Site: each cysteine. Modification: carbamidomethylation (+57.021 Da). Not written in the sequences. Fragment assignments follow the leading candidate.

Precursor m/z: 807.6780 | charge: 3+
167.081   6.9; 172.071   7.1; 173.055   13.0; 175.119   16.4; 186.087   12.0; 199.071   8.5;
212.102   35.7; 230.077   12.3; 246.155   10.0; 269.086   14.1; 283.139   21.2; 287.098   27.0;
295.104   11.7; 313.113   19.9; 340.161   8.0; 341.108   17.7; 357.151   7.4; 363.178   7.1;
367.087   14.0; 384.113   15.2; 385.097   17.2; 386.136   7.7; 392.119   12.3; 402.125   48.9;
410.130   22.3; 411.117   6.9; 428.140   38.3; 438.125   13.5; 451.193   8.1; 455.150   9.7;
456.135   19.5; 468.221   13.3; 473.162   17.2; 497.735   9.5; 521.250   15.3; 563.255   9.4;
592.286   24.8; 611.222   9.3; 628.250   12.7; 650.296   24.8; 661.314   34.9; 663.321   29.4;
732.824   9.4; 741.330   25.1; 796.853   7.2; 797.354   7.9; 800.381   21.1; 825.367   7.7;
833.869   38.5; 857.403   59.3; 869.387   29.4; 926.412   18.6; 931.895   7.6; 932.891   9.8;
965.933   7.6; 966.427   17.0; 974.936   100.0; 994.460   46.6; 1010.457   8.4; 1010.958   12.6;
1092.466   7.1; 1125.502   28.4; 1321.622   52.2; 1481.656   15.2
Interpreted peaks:
175.119  y1 +R
363.178  y3 +GM
521.250  y5 +GT
592.286  y6 +A
663.321  y7 +A
800.381  y8 +H
857.403  y9 +G
994.460  y10 +H
497.735  y10++
1125.502  y11 +M
563.255  y11++
1321.622  y13 +PV
661.314  y13++
1481.656  y14 +C
741.330  y14++
833.869  y16++ +GQ
869.387  y17++ +A
926.412  y18++ +N
974.936  y19++ +P
1010.457  y20++ +A
173.055  b2 +DG
287.098  b3 +N
402.125  b4 +D
473.162  b5 +A
732.824  y14-NH3++
796.853  y15-NH3++
965.933  y19-H2O++
966.427  y19-NH3++
269.086  b3-H2O
384.113  b4-H2O
385.097  b4-NH3
455.150  b5-H2O
456.135  b5-NH3
172.071  internal-GN
186.087  internal-NA
212.102  internal-PN
230.077  internal-ND
283.139  internal-APN
340.161  internal-PNAG
468.221  internal-PNAGQ
628.250  internal-PNAGQC
797.354  y15-NH3++ isotope
1010.958  y20++ isotope
Putative peptide: DGNDAPNAGQCPVMHGHAAGTGMR
Match probability: 99%
Modified residues: only the fixed ones
Elemental formula: C95H149N35O34S3
Mass error: -1.9 ppm
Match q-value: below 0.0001
Source protein: Catalase-peroxidase (katG, Q5LLG6)
Species: Ruegeria pomeroyi

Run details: The study covers Alteromonas macleodii and Ruegeria pomeroyi DSS-3. The sample: strain: DSS-3; material: cells; medium: acetate. Digestion was done with trypsin. The instrument in this experiment was Orbitrap Fusion.